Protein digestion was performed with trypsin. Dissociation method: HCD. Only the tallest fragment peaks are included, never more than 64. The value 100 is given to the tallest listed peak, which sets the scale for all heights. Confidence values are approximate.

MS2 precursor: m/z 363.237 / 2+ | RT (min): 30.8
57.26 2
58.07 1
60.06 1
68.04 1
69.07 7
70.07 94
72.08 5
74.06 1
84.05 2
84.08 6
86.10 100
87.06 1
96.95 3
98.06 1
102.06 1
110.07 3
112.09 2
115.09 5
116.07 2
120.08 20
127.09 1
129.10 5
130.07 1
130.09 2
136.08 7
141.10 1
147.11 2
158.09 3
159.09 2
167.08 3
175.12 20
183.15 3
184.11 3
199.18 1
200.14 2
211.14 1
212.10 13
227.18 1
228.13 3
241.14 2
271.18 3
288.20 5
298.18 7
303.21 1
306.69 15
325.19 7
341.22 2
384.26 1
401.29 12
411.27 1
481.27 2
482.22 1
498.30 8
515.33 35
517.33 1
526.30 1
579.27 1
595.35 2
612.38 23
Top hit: IPGAVLR - medium, 80%; else LPIGAVR - very low, 5%; else something unlisted - very low, 15%
Precursor neutral mass: 724.459 Da
Peak identities, assuming the first: 86.10 Imm-L/I, 70.07 Imm-P, 515.33 y5, 612.38 y6, 175.12 y1, 306.69 y6²⁺, 498.30 y5-NH3, 298.18 y6-NH3²⁺, 325.19 int. PGAV, 72.08 Imm-V, 288.20 y2, 271.18 y2-NH3, 183.15 a2, 158.09 y1-NH3, 228.13 int. GAV, 112.09 Imm-R-NH3, 595.35 y6-NH3, 341.22 int. GAVL, 211.14 b2